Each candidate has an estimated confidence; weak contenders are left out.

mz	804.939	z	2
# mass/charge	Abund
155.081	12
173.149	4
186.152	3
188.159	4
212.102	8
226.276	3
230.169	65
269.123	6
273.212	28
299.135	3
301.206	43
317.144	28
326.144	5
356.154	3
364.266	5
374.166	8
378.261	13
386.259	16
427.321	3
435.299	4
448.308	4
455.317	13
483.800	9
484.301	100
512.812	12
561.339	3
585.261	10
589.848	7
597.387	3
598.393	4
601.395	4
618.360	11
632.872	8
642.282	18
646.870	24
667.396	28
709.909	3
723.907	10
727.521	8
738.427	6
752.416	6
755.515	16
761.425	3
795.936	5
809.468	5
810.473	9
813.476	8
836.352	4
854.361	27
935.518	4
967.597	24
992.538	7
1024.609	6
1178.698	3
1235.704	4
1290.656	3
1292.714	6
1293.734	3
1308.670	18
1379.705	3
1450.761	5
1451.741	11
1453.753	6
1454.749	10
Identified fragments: 317.144 (y4+), 374.166 (y5+), 585.261 (y8+), 642.282 (y9+), 854.361 (y11+), 1308.670 (y13+), 301.206 (b1+), 755.515 (b3+), 967.597 (b5+), 1024.609 (b6+), 561.339 (b7++), 1178.698 (b8+), 589.848 (b8++), 1235.704 (b9+), 618.360 (b9++), 646.870 (b10++), 723.907 (b12++), 752.416 (b13++), 299.135 (y4-H2O+), 356.154 (y5-H2O+), 836.352 (y11-H2O+), 1290.656 (y13-H2O+), 273.212 (a1+), 727.521 (a3+), 795.936 (p-H2O++), 155.081 (int. GP), 212.102 (int. GPG), 269.123 (int. GPGG), 427.321 (int. PK(tmt)-CO), 455.317 (int. PK(tmt)), 667.396 (int. PK(tmt)PD), 230.169 (cleaved tag)
Candidate peptides: {"(tmt)-APK(tmt)PDGPGGGPGGS": "secure"}
Calculated monoisotopic mass: 1607.8673 Da
Matched intensity: 61%
Cleavages seen: 10 of 13
Source protein: RNA-binding protein FUS (FUS, P35637)
Precursor neutral mass: 1607.863 Da

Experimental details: Organism(s): Homo sapiens. Sample conditions: strain: SaOS-2; material: osteosarcoma cells; tmt mix: MST4 overexpression and empty vector control, three replicates each. Digestion enzyme: trypsin. Data were collected with HCD fragmentation on Orbitrap Fusion.